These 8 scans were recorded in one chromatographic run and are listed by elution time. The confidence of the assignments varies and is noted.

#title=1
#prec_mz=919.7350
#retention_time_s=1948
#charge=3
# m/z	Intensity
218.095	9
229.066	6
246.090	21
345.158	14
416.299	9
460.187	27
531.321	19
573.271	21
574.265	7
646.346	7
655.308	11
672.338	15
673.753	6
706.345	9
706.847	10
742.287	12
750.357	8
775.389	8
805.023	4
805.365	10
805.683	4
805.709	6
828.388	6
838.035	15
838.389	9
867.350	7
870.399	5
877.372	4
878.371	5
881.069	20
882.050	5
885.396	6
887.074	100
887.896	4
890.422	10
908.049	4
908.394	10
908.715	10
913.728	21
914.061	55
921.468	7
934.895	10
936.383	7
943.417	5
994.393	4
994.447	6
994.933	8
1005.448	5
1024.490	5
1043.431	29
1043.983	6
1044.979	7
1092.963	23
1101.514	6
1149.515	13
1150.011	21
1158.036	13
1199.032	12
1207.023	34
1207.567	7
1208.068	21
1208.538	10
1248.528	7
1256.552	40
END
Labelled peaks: a2 218.095 | b2-17 229.066 | b2 246.090 | b3 345.158 | y3 416.299 | b4 460.187 | y4 531.321 | b5 573.271 | y5 646.346 | b6-17 655.308 | b6 672.338 | y11^2 673.753 | b12^2 706.345 | b12^2 iso1 706.847 | y12^2 742.287 | y6 775.389 | y21^3 838.035 | y14^2 867.350 | b8-17 870.399 | b16-98^2 885.396 | precursor-98^3 887.074 | y7 890.422 | precursor-18^3 913.728 | precursor-17^3 914.061 | y17-98^2 994.447 | y8 1005.448 | b9 1024.490 | y17^2 1043.431 | y18-98^2 1043.983 | y18^2 1092.963 | y19^2 1149.515 | y19^2 iso1 1150.011 | y20-98^2 1158.036 | y20^2 1207.023 | y21-98^2 1207.567 | y21-98^2 iso1 1208.068 | y11-98 1248.528 | y21^2 1256.552
Proposed sequence: NMVDLVNTHHLHSSS[Phospho]DDEDDRLK (possible); alternatively NMVDLVNTHHLHSS[Phospho]SDDEDDRLK (unlikely); alternatively NMVDLVNTHHLHS[Phospho]SSDDEDDRLK (unlikely)
The doubt is over which residue is modified.

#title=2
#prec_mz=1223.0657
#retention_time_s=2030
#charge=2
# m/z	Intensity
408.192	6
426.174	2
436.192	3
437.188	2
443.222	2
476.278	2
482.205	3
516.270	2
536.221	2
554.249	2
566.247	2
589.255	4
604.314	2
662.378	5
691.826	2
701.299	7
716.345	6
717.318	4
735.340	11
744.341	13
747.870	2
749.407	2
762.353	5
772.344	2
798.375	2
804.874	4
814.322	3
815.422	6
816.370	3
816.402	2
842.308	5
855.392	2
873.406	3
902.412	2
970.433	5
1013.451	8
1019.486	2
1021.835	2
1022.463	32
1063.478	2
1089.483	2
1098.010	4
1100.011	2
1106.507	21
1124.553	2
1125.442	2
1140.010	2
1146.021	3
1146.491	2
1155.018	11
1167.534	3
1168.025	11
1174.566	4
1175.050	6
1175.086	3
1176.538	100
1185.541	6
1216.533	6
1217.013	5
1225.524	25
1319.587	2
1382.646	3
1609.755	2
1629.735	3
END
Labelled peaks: y4 476.278 | b8 589.255 | y6 662.378 | y14-17^2 701.299 | b9 717.318 | y7 749.407 | b10-18 798.375 | b10 816.370 | b11-18 855.392 | b11 873.406 | y9-17 970.433 | y24-17^2 1100.011 | y17 1629.735
Proposed sequence: ASASGSGAQVGGPISSGSS[Phospho]ASSVTVTR (unlikely); alternatively ASASGSGAQVGGPISSGS[Phospho]SASSVTVTR (unlikely); alternatively ASASGSGAQVGGPISS[Phospho]GSSASSVTVTR (unlikely); alternatively ASASGSGAQVGGPIS[Phospho]SGSSASSVTVTR (unlikely)
The doubt is over which residue is modified.

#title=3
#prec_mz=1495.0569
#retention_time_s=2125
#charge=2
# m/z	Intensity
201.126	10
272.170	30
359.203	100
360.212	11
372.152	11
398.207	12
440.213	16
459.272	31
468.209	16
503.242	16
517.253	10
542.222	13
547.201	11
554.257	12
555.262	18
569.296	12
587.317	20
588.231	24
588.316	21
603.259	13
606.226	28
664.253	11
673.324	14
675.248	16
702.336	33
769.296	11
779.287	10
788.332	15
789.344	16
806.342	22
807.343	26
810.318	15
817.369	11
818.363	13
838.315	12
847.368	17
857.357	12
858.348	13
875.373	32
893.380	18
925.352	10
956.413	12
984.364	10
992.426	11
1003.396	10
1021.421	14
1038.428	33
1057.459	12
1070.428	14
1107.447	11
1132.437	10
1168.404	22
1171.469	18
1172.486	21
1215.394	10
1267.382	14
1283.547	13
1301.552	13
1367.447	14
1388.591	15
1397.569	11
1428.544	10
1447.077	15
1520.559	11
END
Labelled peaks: b2 201.126 | y2 272.170 | y3 359.203 | b4-18 398.207 | b5 503.242 | y5-18 569.296 | y5 587.317 | b7-18 673.324 | y6 702.336 | b8-18 788.332 | b8 806.342 | y7 817.369 | b9-18 875.373 | b9 893.380 | y8 984.364 | b10-18 1038.428 | y10-98 1168.404 | b13-18 1283.547 | b13 1301.552 | y11 1367.447
Proposed sequence: SISQSSTDSYSSAASYTDS[Phospho]S[Phospho]DDEVSPR (likely); alternatively SISQSSTDSYSSAASYT[Phospho]DSS[Phospho]DDEVSPR (unlikely); alternatively SISQSSTDSYSSAAS[Phospho]YTDSS[Phospho]DDEVSPR (unlikely)
The doubt is over which residue is modified.

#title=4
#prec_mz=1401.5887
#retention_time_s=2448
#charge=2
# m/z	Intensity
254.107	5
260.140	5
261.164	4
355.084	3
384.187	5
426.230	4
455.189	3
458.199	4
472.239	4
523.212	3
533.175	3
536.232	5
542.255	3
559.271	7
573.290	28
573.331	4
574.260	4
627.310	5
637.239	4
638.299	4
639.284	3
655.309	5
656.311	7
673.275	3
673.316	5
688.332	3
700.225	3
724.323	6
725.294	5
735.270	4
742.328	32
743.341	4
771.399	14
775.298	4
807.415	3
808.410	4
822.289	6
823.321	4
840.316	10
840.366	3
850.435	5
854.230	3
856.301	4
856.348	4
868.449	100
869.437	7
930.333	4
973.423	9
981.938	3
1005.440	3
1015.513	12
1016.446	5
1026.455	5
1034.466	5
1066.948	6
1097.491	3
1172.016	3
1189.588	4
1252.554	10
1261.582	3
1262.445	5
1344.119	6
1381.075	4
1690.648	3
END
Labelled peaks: b5-18 455.189 | int. PSSSL 472.239 | y5 573.290 | b7-18 655.309 | b7 673.316 | b8-98 742.328 | y7 771.399 | b8-18 822.289 | b8 840.316 | y8-18 850.435 | y8 868.449 | y20-17^2 973.423 | y20^2 981.938 | y9 1015.513 | y21-98^2 1016.446 | b13-98 1097.491 | y11 1189.588
Proposed sequence: NSPSSSLS[Phospho]PGSGGTDSDSSFPPTPTAER (likely); alternatively NS[Phospho]PSSSLSPGSGGTDSDSSFPPTPTAER (unlikely)
The doubt is over which residue is modified.

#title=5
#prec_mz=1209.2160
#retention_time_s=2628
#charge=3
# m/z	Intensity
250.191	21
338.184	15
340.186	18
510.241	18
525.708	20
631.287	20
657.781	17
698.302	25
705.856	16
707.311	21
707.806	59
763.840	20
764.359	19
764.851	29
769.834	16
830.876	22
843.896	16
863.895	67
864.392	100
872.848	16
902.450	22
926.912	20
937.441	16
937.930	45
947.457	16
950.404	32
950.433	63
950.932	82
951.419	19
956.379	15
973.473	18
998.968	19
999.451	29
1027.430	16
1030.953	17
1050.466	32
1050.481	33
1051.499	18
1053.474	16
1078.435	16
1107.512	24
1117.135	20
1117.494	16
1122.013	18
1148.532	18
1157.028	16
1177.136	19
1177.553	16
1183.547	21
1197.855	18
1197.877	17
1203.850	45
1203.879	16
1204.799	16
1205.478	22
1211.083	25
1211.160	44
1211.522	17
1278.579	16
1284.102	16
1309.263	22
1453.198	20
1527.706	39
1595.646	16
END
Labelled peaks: b3 338.184 | y12^2 631.287 | b12^2 657.781 | b13-18^2 698.302 | b13^2 707.311 | b14^2 763.840 | y17^2 863.895 | y17^2 iso1 864.392 | y18^2 937.441 | b17^2 950.433 | b17^2 iso1 950.932 | b18^2 998.968 | y20^2 1050.481
Proposed sequence: SLHTAS[Phospho]PSHSTQVLPEFPPAEAQAPDQTDSSGQK (unlikely); alternatively S[Phospho]LHTASPSHSTQVLPEFPPAEAQAPDQTDSSGQK (unlikely)
The doubt is over which residue is modified.

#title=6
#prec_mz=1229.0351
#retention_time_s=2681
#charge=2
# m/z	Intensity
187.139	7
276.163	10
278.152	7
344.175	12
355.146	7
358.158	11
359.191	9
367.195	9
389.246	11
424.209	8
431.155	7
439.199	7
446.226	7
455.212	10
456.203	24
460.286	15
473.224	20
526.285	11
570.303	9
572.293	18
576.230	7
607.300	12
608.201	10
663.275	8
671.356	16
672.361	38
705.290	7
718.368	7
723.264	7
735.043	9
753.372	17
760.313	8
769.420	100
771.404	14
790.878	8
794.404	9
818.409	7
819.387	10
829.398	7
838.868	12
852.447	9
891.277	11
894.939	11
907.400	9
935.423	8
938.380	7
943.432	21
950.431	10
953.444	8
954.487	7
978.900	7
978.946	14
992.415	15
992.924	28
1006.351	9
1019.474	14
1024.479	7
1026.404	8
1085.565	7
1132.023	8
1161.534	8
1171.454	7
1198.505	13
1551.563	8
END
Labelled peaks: y2 276.163 | int. VATS 359.191 | y3 389.246 | b5-18 456.203 | y4 460.286 | y6 672.361 | b8-98 753.372 | y7 769.420 | y8-98 852.447 | y17-98^2 943.432 | y8 950.431 | y17^2 992.415 | y17^2 iso1 992.924
Proposed sequence: DVATSPIS[Phospho]PTENNTT[Phospho]PPDALTR (likely); alternatively DVATSPISPT[Phospho]ENNTT[Phospho]PPDALTR (unlikely)
The doubt is over which residue is modified.

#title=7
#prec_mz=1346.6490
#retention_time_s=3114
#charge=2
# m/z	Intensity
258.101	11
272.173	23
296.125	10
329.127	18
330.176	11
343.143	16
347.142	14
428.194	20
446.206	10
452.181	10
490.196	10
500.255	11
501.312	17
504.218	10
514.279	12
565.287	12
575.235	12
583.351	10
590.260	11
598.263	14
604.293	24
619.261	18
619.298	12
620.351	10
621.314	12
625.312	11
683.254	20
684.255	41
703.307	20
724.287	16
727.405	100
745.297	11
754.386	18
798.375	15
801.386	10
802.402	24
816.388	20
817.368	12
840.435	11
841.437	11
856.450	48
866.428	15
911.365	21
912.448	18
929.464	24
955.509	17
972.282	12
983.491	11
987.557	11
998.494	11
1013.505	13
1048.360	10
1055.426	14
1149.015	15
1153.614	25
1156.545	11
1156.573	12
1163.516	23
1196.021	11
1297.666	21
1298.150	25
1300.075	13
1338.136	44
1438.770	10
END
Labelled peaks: b3-18 329.127 | b3 347.142 | b4-18 428.194 | b4 446.206 | y4 501.312 | b6 703.307 | y6 727.405 | y14-98^2 754.386 | b7-18 798.375 | b7 816.388 | y7 856.450 | b8-17 912.448 | b8 929.464 | y8 955.509 | b9-17 1013.505 | y10 1153.614 | b11-98 1156.573 | precursor-98^2 1297.666 | precursor-17^2 1338.136 | y13 1438.770
Proposed sequence: NMTVEQLLTGS[Phospho]PTSPTVEPEKPTR (likely); alternatively NMTVEQLLTGSPTS[Phospho]PTVEPEKPTR (unlikely)
The doubt is over which residue is modified.

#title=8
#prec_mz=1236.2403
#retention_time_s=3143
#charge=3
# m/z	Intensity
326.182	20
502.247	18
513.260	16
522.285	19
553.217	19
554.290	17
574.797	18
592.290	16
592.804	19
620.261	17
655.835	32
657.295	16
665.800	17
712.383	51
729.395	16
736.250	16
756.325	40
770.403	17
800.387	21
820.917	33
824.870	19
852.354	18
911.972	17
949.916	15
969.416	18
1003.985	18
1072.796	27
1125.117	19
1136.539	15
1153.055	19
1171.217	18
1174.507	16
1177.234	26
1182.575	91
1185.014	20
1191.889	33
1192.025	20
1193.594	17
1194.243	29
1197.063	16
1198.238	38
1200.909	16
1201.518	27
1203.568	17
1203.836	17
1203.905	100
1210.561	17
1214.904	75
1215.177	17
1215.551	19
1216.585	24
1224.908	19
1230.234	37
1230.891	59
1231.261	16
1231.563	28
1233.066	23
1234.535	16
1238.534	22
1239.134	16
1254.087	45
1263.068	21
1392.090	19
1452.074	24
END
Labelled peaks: y3-17 326.182 | y13^2 655.835 | y14^2 712.383 | b6 756.325 | b7-18 852.354 | y18-17^2 911.972 | y12 1182.575 | b10 1201.518 | precursor-98^3 1203.568 | precursor-64^3 1214.904 | precursor-18^3 1230.234 | b22^2 1263.068
Proposed sequence: HNLFEDNM[Oxidation]ALPS[Phospho]ESVSSLTDLKPPTGSNQASPAR (unlikely); alternatively HNLFEDNM[Oxidation]ALPSES[Phospho]VSSLTDLKPPTGSNQASPAR (unlikely); alternatively HNLFEDNM[Oxidation]ALPSESVS[Phospho]SLTDLKPPTGSNQASPAR (unlikely); alternatively HNLFEDNM[Oxidation]ALPSESVSS[Phospho]LTDLKPPTGSNQASPAR (unlikely)
The doubt is over which residue is modified.

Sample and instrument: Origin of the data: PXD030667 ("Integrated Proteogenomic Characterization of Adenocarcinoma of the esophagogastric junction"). The sample comes from Homo sapiens. Protein digestion was performed with trypsin. The mass spectrometer was autoflex.